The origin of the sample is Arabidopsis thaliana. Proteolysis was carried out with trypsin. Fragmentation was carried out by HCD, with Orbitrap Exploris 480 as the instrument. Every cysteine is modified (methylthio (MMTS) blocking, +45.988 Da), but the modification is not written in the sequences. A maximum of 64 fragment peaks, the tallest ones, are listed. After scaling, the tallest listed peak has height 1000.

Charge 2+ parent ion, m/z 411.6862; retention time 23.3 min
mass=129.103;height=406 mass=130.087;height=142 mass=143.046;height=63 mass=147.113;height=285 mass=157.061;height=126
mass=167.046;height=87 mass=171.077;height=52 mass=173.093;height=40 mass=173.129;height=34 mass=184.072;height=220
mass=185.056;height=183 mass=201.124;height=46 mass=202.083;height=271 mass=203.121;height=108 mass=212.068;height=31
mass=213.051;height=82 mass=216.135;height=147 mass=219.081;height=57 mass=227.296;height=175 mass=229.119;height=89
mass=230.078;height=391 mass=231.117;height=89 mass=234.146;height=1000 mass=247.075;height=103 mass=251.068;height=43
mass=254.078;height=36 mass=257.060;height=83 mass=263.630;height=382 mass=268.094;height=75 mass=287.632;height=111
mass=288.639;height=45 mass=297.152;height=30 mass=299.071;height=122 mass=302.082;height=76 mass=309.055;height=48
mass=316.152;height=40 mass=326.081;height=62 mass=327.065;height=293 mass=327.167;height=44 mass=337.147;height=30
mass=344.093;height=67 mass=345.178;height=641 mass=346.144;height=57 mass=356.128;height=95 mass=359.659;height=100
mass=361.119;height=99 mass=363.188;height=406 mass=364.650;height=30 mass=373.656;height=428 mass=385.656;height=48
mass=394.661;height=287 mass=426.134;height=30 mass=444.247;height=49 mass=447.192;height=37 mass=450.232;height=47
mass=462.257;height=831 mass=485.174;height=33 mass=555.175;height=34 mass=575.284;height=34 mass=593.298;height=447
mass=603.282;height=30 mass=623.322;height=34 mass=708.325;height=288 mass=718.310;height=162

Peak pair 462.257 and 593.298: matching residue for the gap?
The gap comes to 131.041. The residue that fits is methionine (M), residue mass 131.040.

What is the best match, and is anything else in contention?
- NDMVESK - almost certain, 99%

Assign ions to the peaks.
y1-H2O 129.10
y1-NH3 130.09
y1 147.11
int VE-CO 201.12
a2 202.08
int MV-CO 203.12
b2-H2O 212.07
b2-NH3 213.05
y2-H2O 216.14
int DM-CO 219.08
int VE 229.12
b2 230.08
int MV 231.12
y2 234.15
int DM 247.08
y5-NH3(2+) 288.64
y5(2+) 297.15
int VES 316.15
b3-NH3 344.09
y3-H2O 345.18
int DMV 346.14
b3 361.12
y3 363.19
y4-H2O 444.25
int MVES 447.19
y4 462.26
y5-H2O 575.28
y5 593.30
y6 708.33

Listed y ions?
y1, y2, y3, y4, y5 and y6.